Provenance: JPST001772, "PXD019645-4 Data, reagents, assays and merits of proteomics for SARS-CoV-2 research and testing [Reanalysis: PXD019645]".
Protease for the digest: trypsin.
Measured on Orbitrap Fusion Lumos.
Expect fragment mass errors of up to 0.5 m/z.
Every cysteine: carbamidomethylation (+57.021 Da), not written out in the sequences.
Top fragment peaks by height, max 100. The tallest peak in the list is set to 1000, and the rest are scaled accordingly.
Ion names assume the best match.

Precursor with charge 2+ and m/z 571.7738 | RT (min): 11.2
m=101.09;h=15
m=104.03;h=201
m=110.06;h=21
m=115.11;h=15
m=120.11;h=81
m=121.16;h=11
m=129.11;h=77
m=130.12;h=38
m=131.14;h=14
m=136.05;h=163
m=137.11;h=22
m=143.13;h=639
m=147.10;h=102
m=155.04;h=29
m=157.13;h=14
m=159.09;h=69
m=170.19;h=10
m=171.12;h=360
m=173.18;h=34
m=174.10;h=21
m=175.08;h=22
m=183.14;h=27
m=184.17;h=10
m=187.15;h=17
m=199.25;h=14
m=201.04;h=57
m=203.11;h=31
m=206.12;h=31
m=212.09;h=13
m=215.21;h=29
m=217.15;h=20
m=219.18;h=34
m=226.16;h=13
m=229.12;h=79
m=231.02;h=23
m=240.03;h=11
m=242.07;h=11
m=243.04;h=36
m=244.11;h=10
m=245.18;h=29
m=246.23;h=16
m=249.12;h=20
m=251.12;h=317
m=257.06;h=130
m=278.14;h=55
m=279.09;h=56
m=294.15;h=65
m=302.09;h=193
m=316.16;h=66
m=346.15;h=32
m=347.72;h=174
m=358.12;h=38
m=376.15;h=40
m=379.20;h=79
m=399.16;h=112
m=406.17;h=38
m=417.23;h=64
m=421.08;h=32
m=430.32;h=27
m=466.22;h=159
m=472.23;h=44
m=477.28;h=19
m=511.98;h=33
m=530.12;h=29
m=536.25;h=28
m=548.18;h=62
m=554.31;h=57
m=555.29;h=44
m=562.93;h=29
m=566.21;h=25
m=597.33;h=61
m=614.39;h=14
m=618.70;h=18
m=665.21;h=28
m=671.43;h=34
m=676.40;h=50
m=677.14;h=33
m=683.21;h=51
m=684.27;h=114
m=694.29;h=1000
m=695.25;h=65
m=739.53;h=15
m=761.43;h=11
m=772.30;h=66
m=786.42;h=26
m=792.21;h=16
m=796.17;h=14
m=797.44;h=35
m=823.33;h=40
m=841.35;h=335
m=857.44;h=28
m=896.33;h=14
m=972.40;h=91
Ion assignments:
- 147.10: y1 +K
- 278.14: y2 +M
- 379.20: y3 +T
- 466.22: y4 +S
- 597.33: y5 +M
- 694.29: y6 +P
- 347.72: y6++
- 841.35: y7 +F
- 972.40: y8 +M
- 536.25: y9++ +V
- 171.12: b2 +AV
- 302.09: b3 +M
- 129.11: y1-H2O
- 823.33: y7-H2O
- 143.13: a2
- 104.03: Imm-M
- 120.11: Imm-F
- 695.25: y6 iso1
Putative peptide: AVMFPMSTMK
Match confidence: 99%
Mods: none; Chemical formula: C50H83N11O13S3; Calculated mass: 1141.5334 Da; Error: -0.3 ppm; Cleavages seen: 9 of 9; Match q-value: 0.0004